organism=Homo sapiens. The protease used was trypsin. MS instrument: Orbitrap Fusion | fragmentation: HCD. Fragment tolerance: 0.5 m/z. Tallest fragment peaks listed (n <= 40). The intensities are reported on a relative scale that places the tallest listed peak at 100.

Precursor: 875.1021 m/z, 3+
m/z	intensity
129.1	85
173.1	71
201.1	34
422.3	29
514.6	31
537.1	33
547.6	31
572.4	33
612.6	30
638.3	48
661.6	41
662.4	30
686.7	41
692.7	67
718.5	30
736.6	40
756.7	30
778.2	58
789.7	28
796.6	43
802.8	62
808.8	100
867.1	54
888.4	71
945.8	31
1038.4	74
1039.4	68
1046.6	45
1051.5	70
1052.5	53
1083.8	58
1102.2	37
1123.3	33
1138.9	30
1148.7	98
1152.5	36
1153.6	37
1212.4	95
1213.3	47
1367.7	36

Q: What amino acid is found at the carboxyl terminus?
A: It is lysine (K).

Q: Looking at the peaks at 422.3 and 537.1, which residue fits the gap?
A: Gap of 114.8 observed, consistent with residue mass 115.0 for aspartate (D).

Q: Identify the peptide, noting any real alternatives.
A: TVKETTRTEPINTTYSYTDFQK - very high, 99%

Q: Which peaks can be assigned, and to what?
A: 129.1 y1-H2O; 173.1 a2; 201.1 b2; 422.3 y3; 537.1 y4; 572.4 b10++; 638.3 y5; 736.6 b13++; 789.7 y13++; 808.8 y20+++; 888.4 y7; 1046.6 b9; 1051.5 y8; 1052.5 y8 M+1; 1083.8 y18++; 1152.5 y9; 1212.4 y20++; 1367.7 y11

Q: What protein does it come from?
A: DDB1- and CUL4-associated factor 16 (DCAF16, Q9NXF7), residues 185 to 206.

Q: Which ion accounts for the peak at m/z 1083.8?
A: m/z 1083.8 = y18++; the last 18 residues (TTRTEPINTTYSYTDFQK), charge 2+.

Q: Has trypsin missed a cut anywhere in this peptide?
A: Missed cleavages: 2; C-terminal to K3 and R7.

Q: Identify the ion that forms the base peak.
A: Ion: y20+++. m/z: 808.8. Corresponds to the last 20 residues (KETTRTEPINTTYSYTDFQK), charge 3+.